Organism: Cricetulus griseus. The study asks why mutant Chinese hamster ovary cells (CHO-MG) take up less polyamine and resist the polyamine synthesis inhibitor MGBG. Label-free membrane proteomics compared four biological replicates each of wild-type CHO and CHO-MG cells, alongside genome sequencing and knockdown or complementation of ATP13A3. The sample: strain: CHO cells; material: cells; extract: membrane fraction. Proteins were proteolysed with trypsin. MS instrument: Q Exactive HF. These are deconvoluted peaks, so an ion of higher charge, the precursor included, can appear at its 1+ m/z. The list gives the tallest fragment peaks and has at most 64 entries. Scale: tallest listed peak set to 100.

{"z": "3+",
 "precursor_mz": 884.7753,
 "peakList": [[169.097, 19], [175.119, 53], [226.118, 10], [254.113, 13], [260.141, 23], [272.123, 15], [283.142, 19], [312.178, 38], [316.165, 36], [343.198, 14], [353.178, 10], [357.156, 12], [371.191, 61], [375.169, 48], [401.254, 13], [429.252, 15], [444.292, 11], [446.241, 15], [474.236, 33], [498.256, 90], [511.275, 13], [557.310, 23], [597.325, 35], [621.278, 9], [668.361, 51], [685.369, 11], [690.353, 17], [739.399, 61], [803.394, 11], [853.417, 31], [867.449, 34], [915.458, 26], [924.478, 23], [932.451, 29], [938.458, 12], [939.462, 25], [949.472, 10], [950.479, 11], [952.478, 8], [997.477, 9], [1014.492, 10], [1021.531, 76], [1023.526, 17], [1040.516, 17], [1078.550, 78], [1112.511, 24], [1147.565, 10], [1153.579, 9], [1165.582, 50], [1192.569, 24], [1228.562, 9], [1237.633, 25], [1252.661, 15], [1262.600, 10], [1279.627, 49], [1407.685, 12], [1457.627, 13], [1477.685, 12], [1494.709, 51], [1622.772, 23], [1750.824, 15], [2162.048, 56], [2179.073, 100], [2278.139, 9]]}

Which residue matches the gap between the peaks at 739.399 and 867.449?
A residue mass of 128.059, that of glutamine (Q), matches the observed gap of 128.050.

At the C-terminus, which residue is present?
Arginine, i.e. R.

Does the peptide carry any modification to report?
No modifications to list.

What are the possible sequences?
1. MKDVPAFLQQSQNSGPGQAAVWHR (0.99)

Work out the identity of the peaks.
- 169.097: internal-PA
- 175.119: y1
- 260.141: b2
- 283.142: internal-PGQ
- 312.178: y2
- 316.165: internal-PAF
- 343.198: internal-KDV
- 357.156: b3-H2O
- 375.169: b3
- 429.252: internal-PAFL
- 446.241: a4
- 474.236: b4
- 498.256: y3
- 557.310: internal-PAFLQ
- 597.325: y4
- 668.361: y5
- 685.369: internal-PAFLQQ
- 739.399: y6
- 867.449: y7
- 924.478: y8
- 997.477: y18-NH3^2
- 1021.531: y9
- 1078.550: y10
- 1147.565: y11-H2O
- 1165.582: y11
- 1262.600: y12-NH3
- 1279.627: y12
- 1407.685: y13
- 1477.685: y14-NH3
- 1494.709: y14
- 1622.772: y15
- 1750.824: y16
- 2162.048: y20-NH3
- 2179.073: y20
- 2278.139: y21

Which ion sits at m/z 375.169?
Ion: b3. m/z: 375.169. Corresponds to the first 3 residues (MKD), charge 1+.

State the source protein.
26S proteasome non-ATPase regulatory subunit 13 (Psmd13, A0A098KXC9), residues 1 to 24 (not unique: other genes encoding it, 1).

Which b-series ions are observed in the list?
b2, b3 and b4.